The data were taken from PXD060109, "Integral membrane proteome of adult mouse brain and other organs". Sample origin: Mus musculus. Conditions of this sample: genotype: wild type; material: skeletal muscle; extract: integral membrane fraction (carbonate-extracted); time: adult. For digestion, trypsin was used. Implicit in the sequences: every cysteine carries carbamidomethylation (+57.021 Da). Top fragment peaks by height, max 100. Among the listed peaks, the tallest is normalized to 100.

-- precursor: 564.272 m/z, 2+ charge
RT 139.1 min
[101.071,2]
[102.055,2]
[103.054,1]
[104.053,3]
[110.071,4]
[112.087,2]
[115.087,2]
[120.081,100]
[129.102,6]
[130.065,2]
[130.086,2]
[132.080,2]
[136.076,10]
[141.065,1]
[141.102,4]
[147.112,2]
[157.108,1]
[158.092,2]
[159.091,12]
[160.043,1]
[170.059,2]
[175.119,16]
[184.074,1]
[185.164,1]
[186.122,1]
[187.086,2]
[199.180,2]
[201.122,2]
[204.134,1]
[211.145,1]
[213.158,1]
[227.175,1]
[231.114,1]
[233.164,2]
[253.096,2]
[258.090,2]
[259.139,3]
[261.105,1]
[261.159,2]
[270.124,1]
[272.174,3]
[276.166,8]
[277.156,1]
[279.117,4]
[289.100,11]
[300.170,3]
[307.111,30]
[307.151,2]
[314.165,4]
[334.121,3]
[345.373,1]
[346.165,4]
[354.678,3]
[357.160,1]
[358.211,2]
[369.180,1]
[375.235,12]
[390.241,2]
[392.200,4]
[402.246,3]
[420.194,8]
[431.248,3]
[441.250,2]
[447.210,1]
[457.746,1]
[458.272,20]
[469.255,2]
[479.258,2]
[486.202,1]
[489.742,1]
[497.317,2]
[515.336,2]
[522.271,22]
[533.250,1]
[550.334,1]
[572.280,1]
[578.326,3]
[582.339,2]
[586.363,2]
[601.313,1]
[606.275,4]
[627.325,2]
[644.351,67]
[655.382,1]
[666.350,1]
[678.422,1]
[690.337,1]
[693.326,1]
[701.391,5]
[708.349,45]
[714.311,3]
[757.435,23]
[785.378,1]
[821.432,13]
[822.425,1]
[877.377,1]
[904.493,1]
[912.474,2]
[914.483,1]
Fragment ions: M immonium at 104.053; R-NH3 immonium at 112.087; F immonium at 120.081; y1-H2O at 157.108; y1-NH3 at 158.092; W immonium at 159.091; b1 at 160.043; y1 at 175.119; internal VT at 201.122; internal FL-CO at 233.164; y2-NH3 at 259.139; internal FL at 261.159; internal LW-CO at 272.174; y2 at 276.166; a2 at 279.117; b2-H2O at 289.100; internal LW at 300.170; b2 at 307.111; internal WM(+15.99) at 334.121; y5-NH3 2+ at 346.165; y5 2+ at 354.678; y3-NH3 at 358.211; y3 at 375.235; a3 at 392.200; b3 at 420.194; y4-CH4SO at 458.272; y4 at 522.271; b4 at 606.275; y5-CH4SO at 644.351; y5-H2O at 690.337; y5 at 708.349; y6-CH4SO at 757.435; y6 at 821.432
Call: (+27.99)-MFLWM(+15.99)VTR - probable, 85%
PTMs: formylation on the N-terminus and oxidation on M5
Chemical formula: C52H78N12O12S2
Cleavages seen: 7 of 7
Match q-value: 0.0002
Order not fixed by the main ion series: none